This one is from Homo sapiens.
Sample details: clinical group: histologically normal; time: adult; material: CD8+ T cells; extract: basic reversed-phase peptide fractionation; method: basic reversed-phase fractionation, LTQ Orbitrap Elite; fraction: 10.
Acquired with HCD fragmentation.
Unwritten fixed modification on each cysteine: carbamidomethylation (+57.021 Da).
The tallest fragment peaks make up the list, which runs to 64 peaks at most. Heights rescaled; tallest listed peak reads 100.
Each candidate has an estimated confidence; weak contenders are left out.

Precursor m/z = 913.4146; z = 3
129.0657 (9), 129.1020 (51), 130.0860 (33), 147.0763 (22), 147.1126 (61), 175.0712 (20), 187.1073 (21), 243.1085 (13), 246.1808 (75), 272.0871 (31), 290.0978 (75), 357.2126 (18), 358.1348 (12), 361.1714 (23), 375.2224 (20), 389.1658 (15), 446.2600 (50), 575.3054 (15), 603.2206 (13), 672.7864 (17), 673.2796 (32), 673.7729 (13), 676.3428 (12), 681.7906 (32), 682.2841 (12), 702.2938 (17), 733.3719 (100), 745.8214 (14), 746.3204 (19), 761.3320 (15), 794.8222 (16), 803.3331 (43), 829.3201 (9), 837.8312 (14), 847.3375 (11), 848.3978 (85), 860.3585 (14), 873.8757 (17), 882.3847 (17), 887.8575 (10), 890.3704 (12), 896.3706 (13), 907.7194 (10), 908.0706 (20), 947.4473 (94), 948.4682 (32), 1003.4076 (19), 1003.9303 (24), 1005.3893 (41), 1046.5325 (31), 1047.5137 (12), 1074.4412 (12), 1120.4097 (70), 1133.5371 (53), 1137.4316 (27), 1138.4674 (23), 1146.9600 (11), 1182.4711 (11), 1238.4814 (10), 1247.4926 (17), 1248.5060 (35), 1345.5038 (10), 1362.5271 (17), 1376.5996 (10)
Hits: {"SSDVTDREDDKNQDSVVN[+0.9840]GTEAEVK": "99%"}
Modified residues: deamidation on N18
Formula: C108H176N32O51
Mass error: +2.1 ppm
Source protein: Striatin (STRN, O43815)
Position in protein: 190-214
Taxon: Homo sapiens
Measured neutral mass: 2737.222 Da
Residues the ladder does not order: T5-N12
Marked peaks:
129.0657 9 n/a
129.1020 51 y1-H2O
130.0860 33 y1-NH3
147.0763 22 a2
147.1126 61 y1
175.0712 20 b2
187.1073 21 int(SV)
243.1085 13 int(NQ)
246.1808 75 y2
272.0871 31 b3-H2O
290.0978 75 b3
357.2126 18 y3-H2O
358.1348 12 int(NQD)
361.1714 23 a4
375.2224 20 y3
389.1658 15 b4
446.2600 50 y4
575.3054 15 y5
603.2206 13 n/a
672.7864 17 b12-H2O++
673.2796 32 b12-NH3++
673.7729 13 n/a
676.3428 12 y6
681.7906 32 b12++
682.2841 12 n/a
702.2938 17 n/a
733.3719 100 y7
745.8214 14 b13++
746.3204 19 b13++ 13C
761.3320 15 n/a
794.8222 16 b14-NH3++
803.3331 43 b14++
829.3201 9 n/a
837.8312 14 n/a
847.3375 11 n/a
848.3978 85 y8
860.3585 14 n/a
873.8757 17 n/a
882.3847 17 n/a
887.8575 10 n/a
890.3704 12 n/a
896.3706 13 n/a
907.7194 10 n/a
908.0706 20 n/a
947.4473 94 n/a
948.4682 32 n/a
1003.4076 19 n/a
1003.9303 24 n/a
1005.3893 41 n/a
1046.5325 31 y10
1047.5137 12 n/a
1074.4412 12 n/a
1120.4097 70 n/a
1133.5371 53 n/a
1137.4316 27 n/a
1138.4674 23 b21-NH3++
1146.9600 11 n/a
1182.4711 11 n/a
1238.4814 10 n/a
1247.4926 17 n/a
1248.5060 35 n/a
1345.5038 10 n/a
1362.5271 17 n/a
1376.5996 10 n/a